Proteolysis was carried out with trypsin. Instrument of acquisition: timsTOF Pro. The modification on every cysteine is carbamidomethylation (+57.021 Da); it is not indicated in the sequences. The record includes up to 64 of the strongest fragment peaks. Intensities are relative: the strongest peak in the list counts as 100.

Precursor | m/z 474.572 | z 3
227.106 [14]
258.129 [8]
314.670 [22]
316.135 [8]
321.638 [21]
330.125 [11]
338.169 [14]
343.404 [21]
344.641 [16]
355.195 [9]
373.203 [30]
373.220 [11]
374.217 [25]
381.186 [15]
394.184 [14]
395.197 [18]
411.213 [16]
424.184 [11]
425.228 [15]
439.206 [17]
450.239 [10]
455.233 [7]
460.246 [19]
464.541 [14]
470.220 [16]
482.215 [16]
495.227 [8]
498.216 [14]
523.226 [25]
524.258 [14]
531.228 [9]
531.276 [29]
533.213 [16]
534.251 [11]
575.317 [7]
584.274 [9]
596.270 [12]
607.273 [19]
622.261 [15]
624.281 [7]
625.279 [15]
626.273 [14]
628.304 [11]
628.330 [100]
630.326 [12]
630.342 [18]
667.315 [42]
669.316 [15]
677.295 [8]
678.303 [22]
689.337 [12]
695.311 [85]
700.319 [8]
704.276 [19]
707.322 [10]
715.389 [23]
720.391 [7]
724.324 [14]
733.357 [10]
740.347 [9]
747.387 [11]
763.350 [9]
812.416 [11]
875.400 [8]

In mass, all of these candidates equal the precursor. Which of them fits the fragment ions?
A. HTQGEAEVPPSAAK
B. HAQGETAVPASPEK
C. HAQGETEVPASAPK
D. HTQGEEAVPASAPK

B: HAQGETAVPASPEK.

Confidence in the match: high, 99%
Ions assigned:
314.670 y6++
355.195 y3-H2O
373.203 y3
394.184 b4
450.239 y9++
460.246 y4
523.226 b5
531.276 y5
624.281 b6
628.330 y6
667.315 a7
677.295 b7-H2O
695.311 b7